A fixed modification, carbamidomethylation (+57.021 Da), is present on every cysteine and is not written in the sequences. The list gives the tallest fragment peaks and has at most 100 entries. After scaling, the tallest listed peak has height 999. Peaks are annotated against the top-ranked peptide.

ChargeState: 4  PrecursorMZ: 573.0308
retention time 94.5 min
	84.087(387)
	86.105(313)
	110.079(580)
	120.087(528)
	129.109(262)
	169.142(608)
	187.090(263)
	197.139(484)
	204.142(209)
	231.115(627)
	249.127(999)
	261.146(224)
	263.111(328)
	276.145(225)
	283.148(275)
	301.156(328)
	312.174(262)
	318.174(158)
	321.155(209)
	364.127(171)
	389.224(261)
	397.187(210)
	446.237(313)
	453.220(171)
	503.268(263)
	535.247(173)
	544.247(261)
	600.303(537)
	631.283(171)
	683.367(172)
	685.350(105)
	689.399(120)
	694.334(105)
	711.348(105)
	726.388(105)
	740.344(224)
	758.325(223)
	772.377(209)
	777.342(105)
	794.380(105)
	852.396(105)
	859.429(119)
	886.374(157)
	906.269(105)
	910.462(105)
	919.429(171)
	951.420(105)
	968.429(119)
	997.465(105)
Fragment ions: 249.13 = a2, 600.30 = y7, 301.16 = y3-NH3, 446.24 = y5, 503.27 = y6, 389.22 = y4, 397.19 = int ATHS, 204.14 = y2, 919.43 = b8, 318.17 = y3
Match: EFAPVIFDATHSVQM(+15.99)PGGANGK - highly likely, 90%
Molecular formula: C101H153N27O32S | Bond coverage: 7 of 21 | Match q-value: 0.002 | Protein: 2-dehydro-3-deoxyphosphooctonate aldolase (kdsA, P56060) | Protein's organism: Helicobacter pylori

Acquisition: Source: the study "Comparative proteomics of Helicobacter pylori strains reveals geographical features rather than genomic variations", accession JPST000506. Sample details: organism: Helicobacter pylori. Digestion enzyme: trypsin.